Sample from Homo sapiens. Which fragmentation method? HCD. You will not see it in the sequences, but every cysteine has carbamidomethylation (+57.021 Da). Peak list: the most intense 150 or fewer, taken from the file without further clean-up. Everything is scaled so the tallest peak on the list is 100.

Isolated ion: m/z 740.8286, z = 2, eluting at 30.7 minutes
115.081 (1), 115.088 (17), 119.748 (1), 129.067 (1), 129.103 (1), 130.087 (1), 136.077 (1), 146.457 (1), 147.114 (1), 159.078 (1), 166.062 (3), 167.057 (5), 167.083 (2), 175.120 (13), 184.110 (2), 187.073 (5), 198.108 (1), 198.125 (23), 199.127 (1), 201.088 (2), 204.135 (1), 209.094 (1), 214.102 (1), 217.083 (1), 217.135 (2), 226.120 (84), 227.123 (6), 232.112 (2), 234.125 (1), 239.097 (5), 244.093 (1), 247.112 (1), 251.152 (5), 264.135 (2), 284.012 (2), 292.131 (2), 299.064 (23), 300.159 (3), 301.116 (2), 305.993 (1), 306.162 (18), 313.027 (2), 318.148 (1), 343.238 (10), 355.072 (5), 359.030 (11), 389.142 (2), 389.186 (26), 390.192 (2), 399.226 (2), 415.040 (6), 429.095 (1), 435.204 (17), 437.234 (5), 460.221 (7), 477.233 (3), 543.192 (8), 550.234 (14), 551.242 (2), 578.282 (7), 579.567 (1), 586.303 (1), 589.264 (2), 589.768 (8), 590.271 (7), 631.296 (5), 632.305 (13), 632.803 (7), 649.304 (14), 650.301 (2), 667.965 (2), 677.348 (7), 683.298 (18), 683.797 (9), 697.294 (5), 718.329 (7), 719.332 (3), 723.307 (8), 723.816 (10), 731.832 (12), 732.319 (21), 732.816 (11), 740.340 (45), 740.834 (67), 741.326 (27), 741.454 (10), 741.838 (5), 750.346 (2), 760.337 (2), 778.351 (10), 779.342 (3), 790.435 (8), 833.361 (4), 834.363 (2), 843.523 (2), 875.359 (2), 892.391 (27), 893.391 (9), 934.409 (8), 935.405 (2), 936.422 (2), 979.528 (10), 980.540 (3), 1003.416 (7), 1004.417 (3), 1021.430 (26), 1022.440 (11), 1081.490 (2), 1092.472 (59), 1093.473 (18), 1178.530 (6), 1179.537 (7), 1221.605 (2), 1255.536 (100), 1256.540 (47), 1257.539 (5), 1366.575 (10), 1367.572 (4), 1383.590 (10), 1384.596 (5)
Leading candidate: PQYAENEVDEMR
Conf.: confident
Runners-up: none
Mods: none; Elemental formula: C61H93N17O24S; Precursor mass error: +8.5 ppm; Matched intensity: 59%; Bonds covered: 11 of 11; Species: Homo sapiens
What each peak is: imm Y (136.077), y1 (175.120), a2 (198.125), a2+i (199.127), internal AE (201.088), b2-NH3 (209.094), b2 (226.120), b2+i (227.123), internal EN (244.093), internal QY-CO (264.135), internal QY (292.131), y2 (306.162), b3 (389.186), b3+i (390.192), y3 (435.204), b4 (460.221), y4 (550.234), y4+i (551.242), b5 (589.264), y5-H2O (631.296), y5 (649.304), y5+i (650.301), y11-H2O²⁺ (683.298), y11-H2O²⁺+i (683.797), precursor-NH3²⁺ (732.319), precursor-NH3²⁺+i (732.816), y6-H2O (760.337), y6 (778.351), y7-NH3 (875.359), y7 (892.391), y7+i (893.391), y8-H2O (1003.416), y8-H2O+i (1004.417), y8 (1021.430), y8+i (1022.440), y9 (1092.472), y9+i (1093.473), y10 (1255.536), y10+i (1256.540), y10+2i (1257.539), y11-NH3 (1366.575), y11-NH3+i (1367.572), y11 (1383.590), y11+i (1384.596)